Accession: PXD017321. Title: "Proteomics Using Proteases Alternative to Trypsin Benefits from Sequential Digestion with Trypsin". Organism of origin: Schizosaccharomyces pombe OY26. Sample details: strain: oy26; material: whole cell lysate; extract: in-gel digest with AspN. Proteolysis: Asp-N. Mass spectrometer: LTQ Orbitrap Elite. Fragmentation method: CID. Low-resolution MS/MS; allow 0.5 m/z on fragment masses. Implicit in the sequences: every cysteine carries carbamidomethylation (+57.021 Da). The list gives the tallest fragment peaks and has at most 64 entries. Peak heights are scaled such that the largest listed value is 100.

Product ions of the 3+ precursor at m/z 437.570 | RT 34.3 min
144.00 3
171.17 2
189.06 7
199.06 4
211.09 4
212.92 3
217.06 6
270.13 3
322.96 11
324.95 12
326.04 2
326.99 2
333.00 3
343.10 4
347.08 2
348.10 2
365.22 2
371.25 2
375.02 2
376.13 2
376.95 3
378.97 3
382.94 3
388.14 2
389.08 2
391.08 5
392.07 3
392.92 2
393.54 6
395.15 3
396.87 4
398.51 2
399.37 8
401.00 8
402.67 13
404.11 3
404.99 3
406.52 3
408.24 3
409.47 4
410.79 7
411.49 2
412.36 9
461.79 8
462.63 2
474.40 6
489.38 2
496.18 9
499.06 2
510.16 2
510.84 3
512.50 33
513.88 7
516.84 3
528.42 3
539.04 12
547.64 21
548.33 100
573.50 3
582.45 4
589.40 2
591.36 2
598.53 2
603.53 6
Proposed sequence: DTATVAKKYGKE (99%)
PTMs: none; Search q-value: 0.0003; Source protein: Phosphoglycerate kinase (pgk1, O60101); Species: Schizosaccharomyces pombe; Residues the ladder does not order: D1-T2, T4-V5, A6-K8, Y9-E12
Peaks accounted for:
| m/z | ion |
|---|---|
| 512.50 | y9++ |
| 547.64 | y10++ |
| 539.04 | y10-H2O++ |
| 496.18 | y4 |
| 412.36 | y7++ |
| 217.06 | b2 |